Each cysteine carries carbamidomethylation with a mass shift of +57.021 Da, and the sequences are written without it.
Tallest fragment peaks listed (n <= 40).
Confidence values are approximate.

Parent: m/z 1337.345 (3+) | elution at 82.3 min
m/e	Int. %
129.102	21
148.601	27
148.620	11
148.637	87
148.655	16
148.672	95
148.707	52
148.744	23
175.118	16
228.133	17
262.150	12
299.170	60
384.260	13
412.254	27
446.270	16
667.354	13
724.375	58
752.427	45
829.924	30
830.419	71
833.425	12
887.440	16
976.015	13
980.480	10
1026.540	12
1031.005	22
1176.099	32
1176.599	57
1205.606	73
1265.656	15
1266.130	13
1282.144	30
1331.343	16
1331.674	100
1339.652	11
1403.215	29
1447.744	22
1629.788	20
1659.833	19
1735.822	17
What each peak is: y1 (175.12) | b2 (228.13) | y2 (262.15) | b3 (299.17) | a4 (384.26) | b4 (412.25) | y4 (446.27) | y12^2 (667.35) | y13^2 (724.38) | b7 (752.43) | y15^2 (830.42) | y8 (833.43) | y16^2 (887.44) | y17^2 (980.48) | y18^2 (1031.01) | b21^2 (1176.10) | b21^2+i (1176.60) | y11 (1205.61) | b23^2 (1282.14) | precursor-H2O^3 (1331.34) | precursor-NH3^3 (1331.67) | b25^2 (1403.22) | y13 (1447.74) | y29^2 (1629.79) | y15 (1659.83) | y31^2 (1735.82)
Leading candidate: LNALKPDNRIESEGGLIETWNPN(deam)NKPFQCAGVALSR, 0.90
Mods: deamidation on N23 | Molecular formula: C174H277N51O56S | Explained intensity: 66% | Neutral mass: 4009.013 Da | Order not fixed by the main ion series: L1-N2, P6-D7, N8-E18, P22-N23, P26-Q28, C29-V32, A33-L34

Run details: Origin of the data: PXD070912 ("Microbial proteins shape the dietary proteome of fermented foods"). Recorded for this sample: material: tempeh; extract: SDS lysate, S-Trap tryptic peptides. enzyme=trypsin. Instrument: Orbitrap Exploris 480; fragmentation: HCD.